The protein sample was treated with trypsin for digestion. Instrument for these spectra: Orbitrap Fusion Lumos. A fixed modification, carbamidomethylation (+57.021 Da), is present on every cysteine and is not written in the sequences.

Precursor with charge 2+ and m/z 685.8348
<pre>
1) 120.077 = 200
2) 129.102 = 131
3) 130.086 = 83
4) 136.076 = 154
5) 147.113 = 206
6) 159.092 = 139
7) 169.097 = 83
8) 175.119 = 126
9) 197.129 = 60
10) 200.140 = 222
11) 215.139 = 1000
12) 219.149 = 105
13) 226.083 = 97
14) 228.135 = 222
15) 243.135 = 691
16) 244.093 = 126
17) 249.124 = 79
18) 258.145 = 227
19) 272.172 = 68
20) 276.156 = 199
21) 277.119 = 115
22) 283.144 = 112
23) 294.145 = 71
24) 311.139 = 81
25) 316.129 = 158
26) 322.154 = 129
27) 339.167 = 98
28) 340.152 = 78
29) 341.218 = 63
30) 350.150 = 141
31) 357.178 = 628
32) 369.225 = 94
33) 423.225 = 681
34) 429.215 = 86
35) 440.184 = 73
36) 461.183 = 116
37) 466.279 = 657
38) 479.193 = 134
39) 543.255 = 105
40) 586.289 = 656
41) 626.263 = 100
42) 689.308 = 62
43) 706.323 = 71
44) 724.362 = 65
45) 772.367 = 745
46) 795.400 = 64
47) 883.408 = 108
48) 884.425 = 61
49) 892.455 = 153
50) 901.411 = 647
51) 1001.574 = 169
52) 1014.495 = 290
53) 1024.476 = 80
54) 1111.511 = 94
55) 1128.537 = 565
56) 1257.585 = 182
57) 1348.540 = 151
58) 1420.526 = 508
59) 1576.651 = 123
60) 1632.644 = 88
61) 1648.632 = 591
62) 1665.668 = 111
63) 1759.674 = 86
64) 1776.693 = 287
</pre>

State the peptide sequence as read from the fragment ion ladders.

Precursor: m/z 685.8348; charge: 2+; neutral mass: 1369.655 Da.

y ions read from the C-terminal end; the starting point is water plus a proton (19.018):
y1 147.113: +128.095 = K
y2 276.156: +129.043 = E
y3 423.225: +147.069 = F
y4 586.289: +163.064 = Y
y5 772.367: +186.078 = W
y6 901.411: +129.044 = E
y7 1014.495: +113.084 = L/I
y8 1128.537: +114.042 = N
y9 1257.585: +129.048 = E
Difference between MH+ and the last y ion: 113.08 = L/I

The b ladder begins at 1.007 (a proton) and is read from the N-terminus:
b2 243.135: +242.128 = a mass that would fit E + L/I, or K + N
b3 357.178: +114.043 = N

LENLEWYFEK matches; calculated mass 1369.655 Da. The steps do not tell L from I, so the letters chosen there are not shown by the ladders.

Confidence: very high
Fragment annotation: 147.113 y1, 276.156 y2, 423.225 y3, 586.289 y4, 772.367 y5, 901.411 y6, 1014.495 y7, 1128.537 y8, 1257.585 y9, 243.135 b2, 357.178 b3, 129.102 y1-H2O, 130.086 y1-NH3, 258.145 y2-H2O, 883.408 y6-H2O, 1111.511 y8-NH3, 339.167 b3-H2O, 340.152 b3-NH3, 215.139 a2, 200.140 int NL-CO, 226.083 int EN-H2O, 228.135 int NL, 244.093 int EN, 249.124 int FE-CO, 277.119 int FE, 283.144 int YF-CO, 311.139 int YF, 316.129 int EW, 322.154 int WY-CO, 350.150 int WY, 429.215 int LEW, 440.184 int YFE, 461.183 int EWY-H2O, 479.193 int EWY, 543.255 int NLEW, 626.263 int EWYF, 136.076 imm. Y, 159.092 imm. W